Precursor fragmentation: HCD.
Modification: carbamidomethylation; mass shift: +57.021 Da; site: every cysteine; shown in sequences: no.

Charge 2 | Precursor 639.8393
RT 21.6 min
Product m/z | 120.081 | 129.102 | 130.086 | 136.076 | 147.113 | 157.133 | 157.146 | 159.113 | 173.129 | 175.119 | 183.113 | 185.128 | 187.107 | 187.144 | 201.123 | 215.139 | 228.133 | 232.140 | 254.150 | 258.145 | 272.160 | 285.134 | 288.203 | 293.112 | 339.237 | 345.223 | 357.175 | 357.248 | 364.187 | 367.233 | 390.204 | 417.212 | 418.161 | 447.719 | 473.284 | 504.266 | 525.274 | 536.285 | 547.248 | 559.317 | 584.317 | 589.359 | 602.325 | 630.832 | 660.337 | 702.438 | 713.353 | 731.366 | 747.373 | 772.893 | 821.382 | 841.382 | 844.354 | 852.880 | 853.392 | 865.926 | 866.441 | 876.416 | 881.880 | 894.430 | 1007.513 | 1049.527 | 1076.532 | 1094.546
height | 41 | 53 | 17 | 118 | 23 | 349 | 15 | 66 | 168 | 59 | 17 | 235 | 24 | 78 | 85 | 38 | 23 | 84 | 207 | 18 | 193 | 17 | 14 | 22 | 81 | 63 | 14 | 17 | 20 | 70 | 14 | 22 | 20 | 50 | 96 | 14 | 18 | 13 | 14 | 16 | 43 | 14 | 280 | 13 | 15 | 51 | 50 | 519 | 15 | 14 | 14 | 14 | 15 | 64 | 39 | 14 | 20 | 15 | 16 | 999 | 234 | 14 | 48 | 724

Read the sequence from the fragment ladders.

The neutral mass calculated from the precursor m/z 639.8393 and charge 2+ is 1277.664 Da.

The y series goes from the C-terminus, and its starting value is water plus a proton (19.018):
y1 175.119: +156.101 = R
y2 232.140: +57.021 = G
y3 345.223: +113.083 = L/I
y4 473.284: +128.061 = Q
y5 602.325: +129.041 = E
y6 731.366: +129.041 = E
y7 894.430: +163.064 = Y
y8 1007.513: +113.083 = L/I
y9 1094.546: +87.033 = S
Final y -> MH+: 184.13 = a gap (could be A + L/I, in either order)

b ions in order from the N-terminus, measured from a proton (1.007):
b2 185.128: +184.121 = a gap (could be A + L/I, in either order)
b3 272.160: +87.032 = S

That gives [184.121 Da]SLYEEQLGR; these steps do not settle the rest. L = Leu or Ile.

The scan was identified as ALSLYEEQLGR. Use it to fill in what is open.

184.121: AL, 184.121 by calculation
The peptide's calculated mass is 1277.662 Da.

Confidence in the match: 0.99
Peak annotations:
136.076	Y immonium
157.133	a2+
173.129	int LS-CO
175.119	y1+
183.113	int LS-H2O
185.128	b2+
201.123	int LS
232.140	y2+
254.150	b3-H2O+
272.160	b3+
293.112	int YE
345.223	y3+
364.187	int SLY
367.233	b4-H2O+
447.719	y7++
473.284	y4+
504.266	y8++
584.317	y5-H2O+
602.325	y5+
630.832	precursor-H2O++
713.353	y6-H2O+
731.366	y6+
876.416	y7-H2O+
894.430	y7+
1007.513	y8+
1076.532	y9-H2O+
1094.546	y9+